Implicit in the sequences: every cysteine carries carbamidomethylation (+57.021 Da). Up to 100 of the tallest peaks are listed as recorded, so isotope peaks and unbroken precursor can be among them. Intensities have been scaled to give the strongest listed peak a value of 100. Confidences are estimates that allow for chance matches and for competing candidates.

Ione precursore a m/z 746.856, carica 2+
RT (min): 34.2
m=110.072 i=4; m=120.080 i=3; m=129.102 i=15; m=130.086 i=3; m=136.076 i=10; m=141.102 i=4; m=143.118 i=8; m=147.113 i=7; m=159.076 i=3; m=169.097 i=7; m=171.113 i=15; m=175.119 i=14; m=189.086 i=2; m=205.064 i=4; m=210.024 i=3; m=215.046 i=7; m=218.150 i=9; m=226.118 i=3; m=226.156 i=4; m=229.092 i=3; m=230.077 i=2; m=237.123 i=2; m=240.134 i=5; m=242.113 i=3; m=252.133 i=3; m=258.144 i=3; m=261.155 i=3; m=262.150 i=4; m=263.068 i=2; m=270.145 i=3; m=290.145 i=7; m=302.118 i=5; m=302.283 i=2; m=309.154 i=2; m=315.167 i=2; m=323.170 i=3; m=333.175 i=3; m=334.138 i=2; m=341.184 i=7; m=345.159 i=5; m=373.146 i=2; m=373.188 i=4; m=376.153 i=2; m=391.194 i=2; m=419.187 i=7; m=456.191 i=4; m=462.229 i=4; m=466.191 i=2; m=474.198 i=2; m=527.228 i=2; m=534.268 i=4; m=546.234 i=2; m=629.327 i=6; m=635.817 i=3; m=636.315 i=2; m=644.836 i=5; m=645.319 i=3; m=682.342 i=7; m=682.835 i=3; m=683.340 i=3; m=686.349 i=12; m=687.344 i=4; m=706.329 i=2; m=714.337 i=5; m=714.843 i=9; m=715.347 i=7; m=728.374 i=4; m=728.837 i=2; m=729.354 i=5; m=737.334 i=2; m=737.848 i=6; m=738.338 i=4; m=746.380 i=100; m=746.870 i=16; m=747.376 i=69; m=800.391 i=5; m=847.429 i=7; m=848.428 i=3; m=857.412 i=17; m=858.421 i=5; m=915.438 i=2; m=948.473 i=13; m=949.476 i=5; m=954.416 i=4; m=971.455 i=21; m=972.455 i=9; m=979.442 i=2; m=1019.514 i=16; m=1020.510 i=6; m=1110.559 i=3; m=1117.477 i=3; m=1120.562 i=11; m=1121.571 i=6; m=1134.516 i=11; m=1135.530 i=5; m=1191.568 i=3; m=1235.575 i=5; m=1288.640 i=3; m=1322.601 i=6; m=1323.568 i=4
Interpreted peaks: 175.12 y1, 262.15 y2, 391.19 y3, 462.23 y4, 847.43 y8, 948.47 y9, 1019.51 y10, 1120.56 y11, 1288.64 y13, 644.84 y13²⁺, 205.06 b2, 302.12 b3, 474.20 b5, 373.19 y3-H2O, 629.33 y6-NH3, 635.82 y13-H2O²⁺, 309.15 b4-CH4SO, 456.19 b5-H2O, 527.23 b6-H2O, 737.85 parent-H2O²⁺, 738.34 parent-NH3²⁺, 226.12 internal-GPA, 252.13 internal-PAT-H2O, 270.15 internal-PAT, 341.18 internal-PATA, 636.32 y13-H2O²⁺ isotope, 848.43 y8 isotope, 949.48 y9 isotope, 1020.51 y10 isotope, 1121.57 y11 isotope
Candidate: M(+15.99)GPATATSNALAESR
Chance of being right: 99%
Elemental formula: C59H101N19O24S | Matched intensity: 23% | Organism: Ectocarpus siliculosus | Observed mass: 1491.697 Da

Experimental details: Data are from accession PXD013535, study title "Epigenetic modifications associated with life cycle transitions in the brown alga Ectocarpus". The material is from Ectocarpus siliculosus. Conditions of this sample: strain: Ec32; material: histones from isolated nuclei; extract: acid-extracted histones, SDS-PAGE gel band, protease digest. The proteins underwent trypsin digestion. Setup: Q Exactive HF-X, HCD.